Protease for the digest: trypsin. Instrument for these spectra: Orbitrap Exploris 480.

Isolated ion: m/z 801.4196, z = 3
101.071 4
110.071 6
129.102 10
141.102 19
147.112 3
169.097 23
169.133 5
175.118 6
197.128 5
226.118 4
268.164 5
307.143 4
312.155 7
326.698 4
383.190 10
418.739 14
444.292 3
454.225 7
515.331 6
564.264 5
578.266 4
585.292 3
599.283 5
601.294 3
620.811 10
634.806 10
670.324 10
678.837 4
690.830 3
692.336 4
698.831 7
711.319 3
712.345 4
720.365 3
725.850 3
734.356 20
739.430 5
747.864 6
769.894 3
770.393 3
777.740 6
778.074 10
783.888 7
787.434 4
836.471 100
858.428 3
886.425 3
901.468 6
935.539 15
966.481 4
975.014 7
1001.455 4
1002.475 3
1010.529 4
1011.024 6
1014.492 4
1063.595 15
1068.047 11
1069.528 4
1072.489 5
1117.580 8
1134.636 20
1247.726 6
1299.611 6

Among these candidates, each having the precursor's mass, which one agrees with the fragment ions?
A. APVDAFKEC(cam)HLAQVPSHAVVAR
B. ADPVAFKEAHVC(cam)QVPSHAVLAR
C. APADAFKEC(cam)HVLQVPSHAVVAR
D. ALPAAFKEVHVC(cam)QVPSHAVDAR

A, namely APVDAFKEC(cam)HLAQVPSHAVVAR.

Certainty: confident
Peak labels:
  175.118 y1
  444.292 y4
  515.331 y5
  326.698 y6^2
  739.430 y7
  836.471 y8
  418.739 y8^2
  935.539 y9
  1063.595 y10
  1134.636 y11
  1247.726 y12
  901.468 y16^2
  975.014 y17^2
  1010.529 y18^2
  1068.047 y19^2
  1117.580 y20^2
  777.740 y21^3
  169.097 b2
  268.164 b3
  383.190 b4
  454.225 b5
  601.294 b6
  858.428 b8
  578.266 b10^2
  634.806 b11^2
  670.324 b12^2
  734.356 b13^2
  783.888 b14^2
  966.481 y17-NH3^2
  725.850 b13-NH3^2
  141.102 a2
  169.133 internal-PV-CO
  197.128 internal-PV
  312.155 internal-PVD
  101.071 Q immonium
  110.071 H immonium
  778.074 y21^3 13C
  1011.024 y18^2 13C